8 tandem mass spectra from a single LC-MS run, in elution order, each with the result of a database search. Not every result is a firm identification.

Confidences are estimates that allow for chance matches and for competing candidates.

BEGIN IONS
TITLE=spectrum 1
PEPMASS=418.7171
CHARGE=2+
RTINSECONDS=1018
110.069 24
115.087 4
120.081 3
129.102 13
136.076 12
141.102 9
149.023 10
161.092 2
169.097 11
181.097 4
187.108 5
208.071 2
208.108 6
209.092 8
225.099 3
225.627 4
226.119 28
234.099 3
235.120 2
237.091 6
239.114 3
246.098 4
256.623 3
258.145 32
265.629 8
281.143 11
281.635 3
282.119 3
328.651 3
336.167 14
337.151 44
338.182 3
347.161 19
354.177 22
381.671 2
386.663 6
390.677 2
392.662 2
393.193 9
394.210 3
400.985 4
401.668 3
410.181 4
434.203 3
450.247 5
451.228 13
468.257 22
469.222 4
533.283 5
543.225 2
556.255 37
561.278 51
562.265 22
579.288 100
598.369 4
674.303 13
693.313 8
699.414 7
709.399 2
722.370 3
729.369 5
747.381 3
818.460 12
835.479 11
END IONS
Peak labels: 161.092 (y2 +AA); 258.145 (y3 +P); 226.119 (b2 +QP); 354.177 (b3 +Q); 451.228 (b4 +P); 579.288 (b5 +Q); 747.381 (b7 +PA); 208.108 (b2-18); 209.092 (b2-17); 336.167 (b3-18); 337.151 (b3-17); 434.203 (b4-17); 561.278 (b5-18); 562.265 (b5-17); 729.369 (b7-18); 141.102 (PA-28 internal); 169.097 (PA internal); 394.210 (PQPA internal)
Sequence: QPQPQPAA
Confidence: good
Mods: none
Intensity explained: 54%

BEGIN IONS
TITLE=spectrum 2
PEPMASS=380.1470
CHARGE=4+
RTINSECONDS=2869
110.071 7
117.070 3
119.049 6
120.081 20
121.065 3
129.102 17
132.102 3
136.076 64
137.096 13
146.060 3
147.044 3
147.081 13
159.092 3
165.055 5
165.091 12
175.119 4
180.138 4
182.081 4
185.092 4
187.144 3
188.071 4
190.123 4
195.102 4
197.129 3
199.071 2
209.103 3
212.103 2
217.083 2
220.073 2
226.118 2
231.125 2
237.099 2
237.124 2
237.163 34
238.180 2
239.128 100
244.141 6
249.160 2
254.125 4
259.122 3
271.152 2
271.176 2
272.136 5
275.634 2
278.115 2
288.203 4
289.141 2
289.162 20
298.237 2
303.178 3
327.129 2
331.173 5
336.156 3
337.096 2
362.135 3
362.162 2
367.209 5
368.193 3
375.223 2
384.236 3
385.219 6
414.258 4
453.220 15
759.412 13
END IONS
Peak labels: no assignments
Sequence: not identified

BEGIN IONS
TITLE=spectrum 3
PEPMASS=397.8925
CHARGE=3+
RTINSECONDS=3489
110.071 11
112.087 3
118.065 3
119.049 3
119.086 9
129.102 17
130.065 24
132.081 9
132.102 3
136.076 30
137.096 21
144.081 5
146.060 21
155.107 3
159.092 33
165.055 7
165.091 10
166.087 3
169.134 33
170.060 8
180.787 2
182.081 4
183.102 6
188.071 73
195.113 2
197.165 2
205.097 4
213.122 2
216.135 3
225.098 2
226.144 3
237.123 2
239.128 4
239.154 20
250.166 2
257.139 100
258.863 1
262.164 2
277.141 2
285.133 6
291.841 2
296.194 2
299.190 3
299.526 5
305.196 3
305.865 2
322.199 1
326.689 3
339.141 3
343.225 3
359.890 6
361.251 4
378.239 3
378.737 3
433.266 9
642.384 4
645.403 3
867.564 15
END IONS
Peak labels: no assignments
Sequence: unknown

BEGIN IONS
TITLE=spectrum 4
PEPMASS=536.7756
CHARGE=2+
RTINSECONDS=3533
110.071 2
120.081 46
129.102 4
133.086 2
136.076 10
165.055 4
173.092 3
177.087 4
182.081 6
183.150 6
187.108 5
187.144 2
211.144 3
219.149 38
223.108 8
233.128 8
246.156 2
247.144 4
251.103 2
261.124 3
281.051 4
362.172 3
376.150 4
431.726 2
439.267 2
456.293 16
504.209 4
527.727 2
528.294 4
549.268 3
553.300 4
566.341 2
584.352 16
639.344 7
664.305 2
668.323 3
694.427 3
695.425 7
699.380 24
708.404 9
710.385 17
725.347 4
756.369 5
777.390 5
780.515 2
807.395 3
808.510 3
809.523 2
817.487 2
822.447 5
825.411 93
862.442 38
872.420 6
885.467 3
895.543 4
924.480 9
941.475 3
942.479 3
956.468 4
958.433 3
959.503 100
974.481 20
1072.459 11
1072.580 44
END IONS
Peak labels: no assignments
Sequence: no peptide assigned

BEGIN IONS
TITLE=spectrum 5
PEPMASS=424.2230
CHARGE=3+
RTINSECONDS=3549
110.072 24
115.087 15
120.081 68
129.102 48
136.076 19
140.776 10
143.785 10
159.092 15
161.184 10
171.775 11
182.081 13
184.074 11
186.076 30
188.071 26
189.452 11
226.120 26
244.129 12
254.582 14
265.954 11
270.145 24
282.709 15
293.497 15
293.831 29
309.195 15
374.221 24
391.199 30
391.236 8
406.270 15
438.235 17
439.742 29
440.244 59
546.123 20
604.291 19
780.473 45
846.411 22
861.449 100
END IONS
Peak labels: no assignments
Sequence: no peptide assigned

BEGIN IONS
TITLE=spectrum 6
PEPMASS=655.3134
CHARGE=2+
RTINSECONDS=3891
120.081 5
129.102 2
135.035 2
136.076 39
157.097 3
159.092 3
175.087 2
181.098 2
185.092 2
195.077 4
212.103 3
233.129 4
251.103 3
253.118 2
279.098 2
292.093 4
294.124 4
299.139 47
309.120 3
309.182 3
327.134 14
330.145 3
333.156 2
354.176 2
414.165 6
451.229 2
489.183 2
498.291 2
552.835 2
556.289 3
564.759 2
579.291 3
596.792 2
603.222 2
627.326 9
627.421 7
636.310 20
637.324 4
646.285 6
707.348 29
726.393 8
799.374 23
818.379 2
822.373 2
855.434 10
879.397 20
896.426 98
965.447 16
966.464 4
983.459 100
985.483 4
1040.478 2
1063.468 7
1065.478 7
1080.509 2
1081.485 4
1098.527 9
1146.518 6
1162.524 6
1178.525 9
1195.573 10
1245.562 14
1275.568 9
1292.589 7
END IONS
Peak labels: 253.118 (y2 +YA); 556.289 (y4 +RF); 627.326 (y5 +A); 726.393 (y6 +V); 855.434 (y7 +E); 1098.527 (y9 +NE); 1195.573 (y10 +P); 212.103 (b2 +NP); 966.464 (y8-18); 1080.509 (y9-18); 1081.485 (y9-17); 195.077 (b2-17); 309.120 (b3-17); 1040.478 (b9-17); 120.081 (F immonium); 136.076 (Y immonium)
Sequence: NPNEEVARFYA
Confidence: firm
Mods: none
Intensity explained: 18%
Apparently also in the isolation window: YYSPYGQREF (2+, m/z 655.30): 327.134 (b2); 414.165 (b3); 451.229 (y3); 579.291 (y4); 636.310 (y5); 799.374 (y6); 896.426 (y7); 983.459 (y8); 1146.518 (y9)

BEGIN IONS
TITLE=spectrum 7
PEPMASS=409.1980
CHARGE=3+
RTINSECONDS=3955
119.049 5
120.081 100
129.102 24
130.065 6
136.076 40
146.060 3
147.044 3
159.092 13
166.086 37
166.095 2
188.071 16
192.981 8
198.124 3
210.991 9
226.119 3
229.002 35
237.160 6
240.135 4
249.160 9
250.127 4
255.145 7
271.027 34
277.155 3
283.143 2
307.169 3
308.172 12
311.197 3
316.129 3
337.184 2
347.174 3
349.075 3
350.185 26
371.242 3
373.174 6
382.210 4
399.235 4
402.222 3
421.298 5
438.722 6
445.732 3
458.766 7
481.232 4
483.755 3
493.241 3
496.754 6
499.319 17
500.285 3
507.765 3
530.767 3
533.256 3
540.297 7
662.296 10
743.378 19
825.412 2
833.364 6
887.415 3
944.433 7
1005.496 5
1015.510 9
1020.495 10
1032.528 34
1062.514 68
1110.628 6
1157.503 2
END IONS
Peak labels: no assignments
Sequence: no peptide assigned

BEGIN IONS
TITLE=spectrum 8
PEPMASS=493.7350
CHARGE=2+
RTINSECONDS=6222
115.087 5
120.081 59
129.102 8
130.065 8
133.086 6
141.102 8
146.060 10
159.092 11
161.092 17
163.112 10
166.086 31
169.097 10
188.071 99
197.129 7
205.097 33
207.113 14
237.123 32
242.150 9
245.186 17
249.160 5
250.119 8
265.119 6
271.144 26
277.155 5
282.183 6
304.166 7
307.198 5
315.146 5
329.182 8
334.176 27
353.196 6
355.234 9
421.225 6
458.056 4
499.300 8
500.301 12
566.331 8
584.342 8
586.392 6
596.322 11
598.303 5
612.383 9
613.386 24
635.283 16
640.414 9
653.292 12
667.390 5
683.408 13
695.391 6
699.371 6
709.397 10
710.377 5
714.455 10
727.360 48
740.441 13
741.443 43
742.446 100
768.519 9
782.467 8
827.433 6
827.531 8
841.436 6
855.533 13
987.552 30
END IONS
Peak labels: 166.086 (y1 +F); 237.123 (y2 +A); 334.176 (y3 +P); 265.119 (b2 +TY); 653.292 (b6); 635.283 (b6-18); 120.081 (F immonium)
Sequence: TYGPSFPAF
Confidence: fair

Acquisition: Sample: Homo sapiens. The spectra come from peptides that were not subjected to protease digestion. Instrument for these spectra: Orbitrap Ascend.